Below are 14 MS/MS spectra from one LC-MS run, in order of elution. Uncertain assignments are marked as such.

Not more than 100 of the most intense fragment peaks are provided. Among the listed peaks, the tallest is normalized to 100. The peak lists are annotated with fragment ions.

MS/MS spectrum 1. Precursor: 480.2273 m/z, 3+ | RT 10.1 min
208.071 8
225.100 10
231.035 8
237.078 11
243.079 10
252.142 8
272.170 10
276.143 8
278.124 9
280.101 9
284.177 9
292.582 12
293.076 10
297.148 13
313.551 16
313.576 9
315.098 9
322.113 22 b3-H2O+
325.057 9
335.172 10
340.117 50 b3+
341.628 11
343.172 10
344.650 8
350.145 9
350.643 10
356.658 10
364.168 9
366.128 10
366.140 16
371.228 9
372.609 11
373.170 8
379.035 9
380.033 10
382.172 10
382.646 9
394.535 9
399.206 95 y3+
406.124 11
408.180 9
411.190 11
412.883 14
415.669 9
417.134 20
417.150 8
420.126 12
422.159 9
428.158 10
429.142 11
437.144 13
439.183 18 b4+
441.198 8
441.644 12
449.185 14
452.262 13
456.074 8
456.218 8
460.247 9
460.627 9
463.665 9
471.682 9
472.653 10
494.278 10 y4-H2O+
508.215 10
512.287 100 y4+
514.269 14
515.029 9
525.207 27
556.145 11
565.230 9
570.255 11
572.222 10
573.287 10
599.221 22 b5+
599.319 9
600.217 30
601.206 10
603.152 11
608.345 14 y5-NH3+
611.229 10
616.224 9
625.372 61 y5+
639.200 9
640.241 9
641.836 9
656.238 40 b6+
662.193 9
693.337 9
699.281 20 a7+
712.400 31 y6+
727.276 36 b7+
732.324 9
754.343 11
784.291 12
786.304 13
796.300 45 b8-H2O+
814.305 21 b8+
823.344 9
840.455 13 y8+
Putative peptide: DSHVC[Carbamidomethyl]GASLLSHR
Estimated probability: 99%
Modifications: carbamidomethylation on C5; Backbone bonds with an ion: 8 of 12

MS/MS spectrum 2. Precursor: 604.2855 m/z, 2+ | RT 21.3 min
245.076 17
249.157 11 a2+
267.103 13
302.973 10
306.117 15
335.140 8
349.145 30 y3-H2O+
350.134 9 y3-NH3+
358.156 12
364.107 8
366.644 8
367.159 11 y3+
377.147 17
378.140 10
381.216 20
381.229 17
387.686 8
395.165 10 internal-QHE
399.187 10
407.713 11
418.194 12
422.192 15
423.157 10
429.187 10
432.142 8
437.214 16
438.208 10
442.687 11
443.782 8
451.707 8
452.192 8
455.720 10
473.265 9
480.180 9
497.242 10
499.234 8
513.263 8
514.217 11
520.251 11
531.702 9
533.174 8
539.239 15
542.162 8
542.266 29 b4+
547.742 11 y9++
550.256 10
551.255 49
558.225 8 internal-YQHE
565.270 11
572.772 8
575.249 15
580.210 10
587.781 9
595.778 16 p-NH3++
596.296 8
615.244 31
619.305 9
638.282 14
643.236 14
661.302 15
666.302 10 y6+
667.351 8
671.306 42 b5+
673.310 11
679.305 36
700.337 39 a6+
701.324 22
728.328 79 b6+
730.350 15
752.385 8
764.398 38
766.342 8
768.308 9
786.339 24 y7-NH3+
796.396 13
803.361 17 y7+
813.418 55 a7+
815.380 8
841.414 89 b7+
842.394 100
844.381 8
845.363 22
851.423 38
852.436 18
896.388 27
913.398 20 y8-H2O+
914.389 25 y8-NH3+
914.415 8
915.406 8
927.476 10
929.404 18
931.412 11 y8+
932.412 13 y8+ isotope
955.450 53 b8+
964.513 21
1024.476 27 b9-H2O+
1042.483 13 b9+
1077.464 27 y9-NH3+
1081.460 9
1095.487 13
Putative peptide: IYQHEGINSF
Estimated probability: 99%
Modifications: none; Backbone bonds with an ion: 9 of 9

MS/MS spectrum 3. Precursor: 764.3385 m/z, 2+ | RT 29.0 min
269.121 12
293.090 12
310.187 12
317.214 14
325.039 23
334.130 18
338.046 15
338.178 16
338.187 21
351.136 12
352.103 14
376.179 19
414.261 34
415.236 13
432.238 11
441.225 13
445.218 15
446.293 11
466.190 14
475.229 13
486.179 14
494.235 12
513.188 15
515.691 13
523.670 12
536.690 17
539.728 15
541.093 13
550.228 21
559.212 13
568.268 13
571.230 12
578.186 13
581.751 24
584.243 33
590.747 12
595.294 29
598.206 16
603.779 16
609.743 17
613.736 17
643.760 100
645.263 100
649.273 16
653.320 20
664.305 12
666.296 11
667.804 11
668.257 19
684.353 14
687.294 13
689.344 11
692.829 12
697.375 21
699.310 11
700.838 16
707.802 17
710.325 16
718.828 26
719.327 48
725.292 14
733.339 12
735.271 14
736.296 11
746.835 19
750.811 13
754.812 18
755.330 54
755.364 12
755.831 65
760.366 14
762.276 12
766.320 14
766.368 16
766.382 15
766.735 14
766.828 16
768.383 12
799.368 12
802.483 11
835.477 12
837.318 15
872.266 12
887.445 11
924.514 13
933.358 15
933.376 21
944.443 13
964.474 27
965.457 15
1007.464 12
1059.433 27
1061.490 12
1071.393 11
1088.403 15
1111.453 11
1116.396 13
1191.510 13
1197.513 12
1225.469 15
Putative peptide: none found

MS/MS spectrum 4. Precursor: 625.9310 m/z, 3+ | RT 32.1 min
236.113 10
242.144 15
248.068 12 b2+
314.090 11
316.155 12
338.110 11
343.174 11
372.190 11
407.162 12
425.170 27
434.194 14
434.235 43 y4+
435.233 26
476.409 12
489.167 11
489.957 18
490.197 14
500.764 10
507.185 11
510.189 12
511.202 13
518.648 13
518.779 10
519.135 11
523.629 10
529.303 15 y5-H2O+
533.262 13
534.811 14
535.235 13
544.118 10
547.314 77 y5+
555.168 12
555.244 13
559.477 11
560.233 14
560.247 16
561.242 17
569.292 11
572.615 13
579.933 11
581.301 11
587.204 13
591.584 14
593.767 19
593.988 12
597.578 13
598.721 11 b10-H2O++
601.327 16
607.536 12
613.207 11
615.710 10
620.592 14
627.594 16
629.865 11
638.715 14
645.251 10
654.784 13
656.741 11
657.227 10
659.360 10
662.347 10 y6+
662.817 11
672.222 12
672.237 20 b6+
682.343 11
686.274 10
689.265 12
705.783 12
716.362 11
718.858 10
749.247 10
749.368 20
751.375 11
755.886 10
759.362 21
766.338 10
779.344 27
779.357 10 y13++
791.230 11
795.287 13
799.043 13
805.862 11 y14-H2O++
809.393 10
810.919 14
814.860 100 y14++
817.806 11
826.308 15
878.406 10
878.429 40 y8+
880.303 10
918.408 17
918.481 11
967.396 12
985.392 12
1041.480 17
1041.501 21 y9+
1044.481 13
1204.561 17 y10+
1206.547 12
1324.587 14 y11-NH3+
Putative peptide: SC[Carbamidomethyl]ATDHYYFS[Dehydrated]DLTTGR
Estimated probability: 60%
Next best: something unlisted (40%)

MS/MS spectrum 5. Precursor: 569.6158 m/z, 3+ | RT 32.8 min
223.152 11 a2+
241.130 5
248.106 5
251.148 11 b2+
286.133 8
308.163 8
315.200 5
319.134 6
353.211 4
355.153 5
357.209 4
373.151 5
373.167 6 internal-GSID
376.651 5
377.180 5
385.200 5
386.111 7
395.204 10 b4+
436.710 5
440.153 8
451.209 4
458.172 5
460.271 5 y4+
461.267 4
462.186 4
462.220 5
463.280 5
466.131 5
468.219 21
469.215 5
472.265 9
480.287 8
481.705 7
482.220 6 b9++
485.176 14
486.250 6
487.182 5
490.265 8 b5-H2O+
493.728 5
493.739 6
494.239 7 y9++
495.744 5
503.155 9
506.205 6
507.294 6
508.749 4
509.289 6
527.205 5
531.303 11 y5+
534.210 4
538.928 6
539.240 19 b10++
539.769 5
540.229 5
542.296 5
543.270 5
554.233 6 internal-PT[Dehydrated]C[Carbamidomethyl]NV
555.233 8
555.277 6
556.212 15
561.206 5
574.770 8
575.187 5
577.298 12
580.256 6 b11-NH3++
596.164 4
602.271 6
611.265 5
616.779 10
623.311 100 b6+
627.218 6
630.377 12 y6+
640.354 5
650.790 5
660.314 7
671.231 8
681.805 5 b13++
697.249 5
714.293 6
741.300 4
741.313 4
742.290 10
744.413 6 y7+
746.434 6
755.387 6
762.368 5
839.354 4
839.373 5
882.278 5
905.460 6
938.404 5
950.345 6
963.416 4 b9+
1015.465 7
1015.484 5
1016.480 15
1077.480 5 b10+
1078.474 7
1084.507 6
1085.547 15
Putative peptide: HIGSIDPT[Dehydrated]C[Carbamidomethyl]NVADVVK
Estimated probability: 40%
Next best: something unlisted (60%)

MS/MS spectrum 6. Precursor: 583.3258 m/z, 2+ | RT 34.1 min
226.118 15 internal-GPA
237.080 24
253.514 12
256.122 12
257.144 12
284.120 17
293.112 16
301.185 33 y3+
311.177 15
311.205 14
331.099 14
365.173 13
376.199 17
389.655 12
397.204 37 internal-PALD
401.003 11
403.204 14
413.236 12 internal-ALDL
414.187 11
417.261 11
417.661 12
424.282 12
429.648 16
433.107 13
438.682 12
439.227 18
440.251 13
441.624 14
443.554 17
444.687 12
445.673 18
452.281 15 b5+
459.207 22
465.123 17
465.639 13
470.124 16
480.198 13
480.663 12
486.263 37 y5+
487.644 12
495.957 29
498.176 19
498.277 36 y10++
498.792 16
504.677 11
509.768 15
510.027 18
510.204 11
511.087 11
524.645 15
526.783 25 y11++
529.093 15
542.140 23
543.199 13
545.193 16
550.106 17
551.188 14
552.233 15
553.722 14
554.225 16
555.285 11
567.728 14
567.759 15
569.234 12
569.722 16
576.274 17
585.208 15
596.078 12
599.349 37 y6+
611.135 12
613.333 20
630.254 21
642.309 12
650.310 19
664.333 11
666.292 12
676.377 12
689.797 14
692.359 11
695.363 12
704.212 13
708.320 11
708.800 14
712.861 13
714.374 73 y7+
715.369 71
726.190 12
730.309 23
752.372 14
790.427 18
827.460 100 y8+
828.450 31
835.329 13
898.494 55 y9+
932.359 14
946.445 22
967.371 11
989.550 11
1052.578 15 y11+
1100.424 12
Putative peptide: LGPALDLNAPGK
Estimated probability: 99%
Modifications: none; Backbone bonds with an ion: 8 of 11

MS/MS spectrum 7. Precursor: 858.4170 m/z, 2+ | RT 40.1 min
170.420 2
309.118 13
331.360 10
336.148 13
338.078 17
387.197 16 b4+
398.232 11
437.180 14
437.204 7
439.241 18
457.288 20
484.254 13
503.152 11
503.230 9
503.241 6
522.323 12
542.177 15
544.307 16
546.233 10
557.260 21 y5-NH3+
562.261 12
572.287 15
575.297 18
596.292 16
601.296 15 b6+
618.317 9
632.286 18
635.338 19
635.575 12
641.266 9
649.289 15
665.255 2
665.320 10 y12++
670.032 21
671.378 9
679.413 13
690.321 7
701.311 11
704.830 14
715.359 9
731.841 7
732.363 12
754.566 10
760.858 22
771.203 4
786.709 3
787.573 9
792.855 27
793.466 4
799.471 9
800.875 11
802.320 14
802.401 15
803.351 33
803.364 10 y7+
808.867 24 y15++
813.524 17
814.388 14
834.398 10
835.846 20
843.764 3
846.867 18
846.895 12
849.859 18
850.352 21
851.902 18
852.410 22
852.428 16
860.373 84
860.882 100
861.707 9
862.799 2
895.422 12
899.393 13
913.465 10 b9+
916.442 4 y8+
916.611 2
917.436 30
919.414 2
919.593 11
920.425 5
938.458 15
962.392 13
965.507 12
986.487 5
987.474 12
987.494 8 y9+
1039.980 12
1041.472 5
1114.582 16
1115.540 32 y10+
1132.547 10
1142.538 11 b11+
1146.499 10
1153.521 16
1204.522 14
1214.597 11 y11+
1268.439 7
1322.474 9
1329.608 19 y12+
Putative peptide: VMGVDVQALNN[Deamidated]QVGDR
Estimated probability: 45%
Next best: VMGVDVQALN[Deamidated]NQVGDR (20%); VMGVDVQALNNQ[Deamidated]VGDR (5%); something unlisted (30%)
The doubt is over which residue is modified.

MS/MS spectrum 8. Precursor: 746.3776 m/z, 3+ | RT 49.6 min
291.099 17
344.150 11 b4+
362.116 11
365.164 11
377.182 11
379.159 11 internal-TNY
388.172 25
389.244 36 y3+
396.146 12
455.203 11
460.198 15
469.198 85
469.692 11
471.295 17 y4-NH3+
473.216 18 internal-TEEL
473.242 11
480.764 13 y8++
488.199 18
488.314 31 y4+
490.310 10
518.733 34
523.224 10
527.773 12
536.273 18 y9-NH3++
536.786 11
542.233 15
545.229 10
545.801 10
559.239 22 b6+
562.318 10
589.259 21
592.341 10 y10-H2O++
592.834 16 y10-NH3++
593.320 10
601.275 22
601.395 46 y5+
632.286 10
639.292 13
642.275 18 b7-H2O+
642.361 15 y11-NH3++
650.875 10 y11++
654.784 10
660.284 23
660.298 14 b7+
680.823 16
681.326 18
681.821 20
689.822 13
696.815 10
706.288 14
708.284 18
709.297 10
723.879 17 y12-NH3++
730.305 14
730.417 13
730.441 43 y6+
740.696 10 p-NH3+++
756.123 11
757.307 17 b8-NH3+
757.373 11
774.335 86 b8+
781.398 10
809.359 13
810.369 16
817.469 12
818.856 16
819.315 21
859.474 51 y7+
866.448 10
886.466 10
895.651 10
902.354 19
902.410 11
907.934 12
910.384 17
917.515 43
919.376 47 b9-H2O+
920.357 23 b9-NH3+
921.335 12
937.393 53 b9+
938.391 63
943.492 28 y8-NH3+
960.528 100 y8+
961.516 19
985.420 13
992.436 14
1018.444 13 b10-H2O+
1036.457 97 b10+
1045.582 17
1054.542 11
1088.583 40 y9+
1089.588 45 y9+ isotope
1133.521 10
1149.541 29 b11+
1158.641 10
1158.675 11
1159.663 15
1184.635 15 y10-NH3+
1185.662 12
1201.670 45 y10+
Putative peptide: TQGGSQTNYVLQTEELVAK[Carbamyl]K
Estimated probability: 90%
Modifications: carbamylation on K19; Backbone bonds with an ion: 13 of 19

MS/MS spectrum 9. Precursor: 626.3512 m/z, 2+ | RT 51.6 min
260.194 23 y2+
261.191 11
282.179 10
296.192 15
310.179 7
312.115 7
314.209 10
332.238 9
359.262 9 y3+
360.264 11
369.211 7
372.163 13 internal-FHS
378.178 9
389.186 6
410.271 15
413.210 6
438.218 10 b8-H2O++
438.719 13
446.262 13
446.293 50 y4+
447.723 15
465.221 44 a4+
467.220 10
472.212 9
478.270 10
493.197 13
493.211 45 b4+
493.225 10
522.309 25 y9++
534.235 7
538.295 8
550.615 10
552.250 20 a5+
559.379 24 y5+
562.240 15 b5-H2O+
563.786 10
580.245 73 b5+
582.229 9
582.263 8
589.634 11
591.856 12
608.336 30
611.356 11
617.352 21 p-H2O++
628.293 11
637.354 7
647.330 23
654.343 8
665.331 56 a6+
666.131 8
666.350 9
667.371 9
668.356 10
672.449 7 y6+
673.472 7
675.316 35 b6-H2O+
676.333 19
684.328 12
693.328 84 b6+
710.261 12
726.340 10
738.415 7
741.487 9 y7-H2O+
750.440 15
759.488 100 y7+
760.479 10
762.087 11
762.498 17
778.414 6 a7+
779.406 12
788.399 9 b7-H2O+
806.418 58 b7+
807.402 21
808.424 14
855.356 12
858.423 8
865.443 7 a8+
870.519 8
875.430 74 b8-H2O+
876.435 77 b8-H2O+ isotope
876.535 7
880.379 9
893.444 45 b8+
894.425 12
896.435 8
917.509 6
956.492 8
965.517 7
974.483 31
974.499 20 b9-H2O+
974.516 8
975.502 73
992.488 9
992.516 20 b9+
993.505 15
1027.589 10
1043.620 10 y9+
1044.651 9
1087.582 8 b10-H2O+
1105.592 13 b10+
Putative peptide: [Glu->pyro-Glu]-EPFHSILSVLK
Estimated probability: 75%
Next best: something unlisted (25%)

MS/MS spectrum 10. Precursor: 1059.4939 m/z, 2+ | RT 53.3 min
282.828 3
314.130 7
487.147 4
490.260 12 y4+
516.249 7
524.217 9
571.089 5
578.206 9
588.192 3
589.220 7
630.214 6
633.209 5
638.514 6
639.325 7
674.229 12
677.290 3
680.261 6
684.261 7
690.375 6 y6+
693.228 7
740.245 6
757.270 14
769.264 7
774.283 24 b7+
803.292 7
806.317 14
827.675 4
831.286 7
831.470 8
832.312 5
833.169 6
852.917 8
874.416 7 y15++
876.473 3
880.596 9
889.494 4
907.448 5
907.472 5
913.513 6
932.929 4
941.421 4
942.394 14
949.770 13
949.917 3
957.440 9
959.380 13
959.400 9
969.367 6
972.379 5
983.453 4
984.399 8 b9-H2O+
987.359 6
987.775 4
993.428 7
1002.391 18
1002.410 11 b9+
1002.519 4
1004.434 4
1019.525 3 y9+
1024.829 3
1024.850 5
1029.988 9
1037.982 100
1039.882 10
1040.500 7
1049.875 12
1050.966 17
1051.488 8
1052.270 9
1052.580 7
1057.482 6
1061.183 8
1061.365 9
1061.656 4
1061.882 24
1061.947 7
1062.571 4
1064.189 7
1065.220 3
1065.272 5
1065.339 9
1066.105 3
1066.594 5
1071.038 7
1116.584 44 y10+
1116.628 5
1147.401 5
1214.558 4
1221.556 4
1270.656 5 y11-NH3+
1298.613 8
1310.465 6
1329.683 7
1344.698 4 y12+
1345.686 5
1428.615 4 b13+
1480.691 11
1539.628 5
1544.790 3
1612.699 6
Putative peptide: GPTDC[Carbamidomethyl]GWGK[Carbamyl]PISESLESVR
Estimated probability: 40%
Next best: something unlisted (60%)

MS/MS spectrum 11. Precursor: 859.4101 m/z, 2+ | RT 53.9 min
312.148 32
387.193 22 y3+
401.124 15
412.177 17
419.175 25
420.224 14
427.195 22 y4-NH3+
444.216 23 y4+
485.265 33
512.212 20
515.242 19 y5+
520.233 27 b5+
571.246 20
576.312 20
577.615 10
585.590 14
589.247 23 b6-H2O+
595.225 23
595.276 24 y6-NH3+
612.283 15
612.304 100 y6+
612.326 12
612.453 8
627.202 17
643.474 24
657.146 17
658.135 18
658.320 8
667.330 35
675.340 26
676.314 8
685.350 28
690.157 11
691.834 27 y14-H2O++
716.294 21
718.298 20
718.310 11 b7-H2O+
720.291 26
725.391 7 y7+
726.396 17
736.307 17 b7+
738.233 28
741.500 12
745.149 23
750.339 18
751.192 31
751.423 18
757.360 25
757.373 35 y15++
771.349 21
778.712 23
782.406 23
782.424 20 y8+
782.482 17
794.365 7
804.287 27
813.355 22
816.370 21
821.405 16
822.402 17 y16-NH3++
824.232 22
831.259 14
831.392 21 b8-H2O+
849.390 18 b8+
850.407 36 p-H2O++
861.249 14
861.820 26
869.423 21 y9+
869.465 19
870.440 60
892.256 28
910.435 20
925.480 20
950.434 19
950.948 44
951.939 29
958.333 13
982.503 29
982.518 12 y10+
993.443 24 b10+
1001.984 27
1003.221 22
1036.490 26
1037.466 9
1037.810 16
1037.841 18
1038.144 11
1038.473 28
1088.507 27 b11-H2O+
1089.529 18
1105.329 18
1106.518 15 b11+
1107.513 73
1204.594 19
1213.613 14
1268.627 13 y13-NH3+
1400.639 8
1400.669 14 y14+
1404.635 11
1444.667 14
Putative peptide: GFLN[Deamidated]SSELSGLPAGPDR
Estimated probability: 98%
Modifications: deamidation on N4; Backbone bonds with an ion: 11 of 16

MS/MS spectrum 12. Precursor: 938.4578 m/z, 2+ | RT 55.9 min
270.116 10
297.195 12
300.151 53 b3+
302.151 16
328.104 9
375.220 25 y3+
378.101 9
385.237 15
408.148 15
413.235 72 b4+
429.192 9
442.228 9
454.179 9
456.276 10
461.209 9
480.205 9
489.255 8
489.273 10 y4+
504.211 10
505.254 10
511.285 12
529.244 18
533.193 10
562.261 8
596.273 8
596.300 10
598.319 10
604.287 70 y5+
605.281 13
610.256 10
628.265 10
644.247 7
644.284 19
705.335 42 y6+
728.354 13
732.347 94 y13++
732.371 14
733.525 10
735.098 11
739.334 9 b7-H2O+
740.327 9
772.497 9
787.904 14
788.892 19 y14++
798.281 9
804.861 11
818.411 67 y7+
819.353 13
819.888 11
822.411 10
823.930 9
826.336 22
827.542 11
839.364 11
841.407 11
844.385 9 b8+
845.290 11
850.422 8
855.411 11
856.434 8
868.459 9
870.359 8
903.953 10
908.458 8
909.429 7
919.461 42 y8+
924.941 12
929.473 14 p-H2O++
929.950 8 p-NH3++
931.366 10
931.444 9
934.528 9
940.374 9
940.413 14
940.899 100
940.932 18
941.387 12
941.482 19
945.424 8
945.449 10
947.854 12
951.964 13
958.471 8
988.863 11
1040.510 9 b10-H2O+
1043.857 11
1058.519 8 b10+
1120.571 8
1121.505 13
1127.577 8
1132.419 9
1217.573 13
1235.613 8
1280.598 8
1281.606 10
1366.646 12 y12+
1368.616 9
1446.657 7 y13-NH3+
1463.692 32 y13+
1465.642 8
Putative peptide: ALDLPSC[Carbamidomethyl]SLTLTN[Deamidated]NLDK
Estimated probability: 55%
Next best: ALDLPSC[Carbamidomethyl]SLTLTNN[Deamidated]LDK (40%)
The doubt is over which residue is modified.

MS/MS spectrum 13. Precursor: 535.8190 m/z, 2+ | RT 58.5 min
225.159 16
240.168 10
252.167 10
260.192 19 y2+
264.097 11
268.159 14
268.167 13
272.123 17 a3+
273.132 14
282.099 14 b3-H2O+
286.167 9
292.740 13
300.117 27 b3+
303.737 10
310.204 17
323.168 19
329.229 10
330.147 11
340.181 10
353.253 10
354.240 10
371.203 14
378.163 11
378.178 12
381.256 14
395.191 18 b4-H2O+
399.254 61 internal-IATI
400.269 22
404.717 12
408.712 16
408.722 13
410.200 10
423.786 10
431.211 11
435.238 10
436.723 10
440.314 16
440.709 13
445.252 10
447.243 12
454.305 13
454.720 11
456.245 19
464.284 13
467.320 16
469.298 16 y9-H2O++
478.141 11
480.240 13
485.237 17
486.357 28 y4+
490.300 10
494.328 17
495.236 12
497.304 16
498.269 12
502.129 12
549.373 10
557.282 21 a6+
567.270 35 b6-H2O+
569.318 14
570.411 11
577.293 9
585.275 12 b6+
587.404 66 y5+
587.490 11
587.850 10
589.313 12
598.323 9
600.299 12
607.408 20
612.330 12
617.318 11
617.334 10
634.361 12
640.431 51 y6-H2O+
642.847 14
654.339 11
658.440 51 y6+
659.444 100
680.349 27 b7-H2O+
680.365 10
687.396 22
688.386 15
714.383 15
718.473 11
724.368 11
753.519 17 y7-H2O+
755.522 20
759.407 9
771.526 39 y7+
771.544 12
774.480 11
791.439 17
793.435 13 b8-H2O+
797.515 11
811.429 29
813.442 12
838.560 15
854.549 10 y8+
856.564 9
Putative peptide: DTT[Dehydrated]IATILLK
Estimated probability: 40%
Next best: DT[Dehydrated]TIATILLK (20%); D[Dehydrated]TTIATILLK (15%); D[Dehydrated]TTLATILLK (15%)

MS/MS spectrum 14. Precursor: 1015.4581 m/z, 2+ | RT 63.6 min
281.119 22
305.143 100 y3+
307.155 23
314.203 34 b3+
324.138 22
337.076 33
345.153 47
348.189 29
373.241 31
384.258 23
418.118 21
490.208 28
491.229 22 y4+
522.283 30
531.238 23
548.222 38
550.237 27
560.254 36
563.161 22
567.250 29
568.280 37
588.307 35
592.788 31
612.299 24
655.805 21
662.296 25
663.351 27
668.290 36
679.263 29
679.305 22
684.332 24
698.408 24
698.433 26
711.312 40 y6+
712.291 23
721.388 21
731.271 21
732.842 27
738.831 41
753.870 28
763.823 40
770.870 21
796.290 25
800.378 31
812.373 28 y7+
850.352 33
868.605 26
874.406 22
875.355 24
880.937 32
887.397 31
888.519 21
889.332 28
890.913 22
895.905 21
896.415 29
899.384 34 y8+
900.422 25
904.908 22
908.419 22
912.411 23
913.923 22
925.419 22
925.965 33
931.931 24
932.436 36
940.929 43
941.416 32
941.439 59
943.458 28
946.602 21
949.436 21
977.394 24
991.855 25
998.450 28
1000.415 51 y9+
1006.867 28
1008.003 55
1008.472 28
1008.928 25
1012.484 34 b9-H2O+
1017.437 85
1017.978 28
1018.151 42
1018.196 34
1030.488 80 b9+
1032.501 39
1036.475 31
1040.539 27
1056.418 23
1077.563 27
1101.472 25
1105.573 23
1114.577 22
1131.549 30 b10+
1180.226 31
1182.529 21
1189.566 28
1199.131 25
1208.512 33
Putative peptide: LVTSPC[Carbamidomethyl]C[Carbamidomethyl]IVTSTYGWTAN
Estimated probability: 85%
Next best: something unlisted (15%)
Modifications: carbamidomethylation on C6 and carbamidomethylation on C7; Backbone bonds with an ion: 7 of 17

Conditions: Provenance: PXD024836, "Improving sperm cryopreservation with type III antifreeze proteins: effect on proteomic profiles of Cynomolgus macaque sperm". Sample details: organism: Macaca fascicularis; material: sperm. The proteins were cleaved with trypsin. Measurements were performed with timsTOF Pro as the instrument.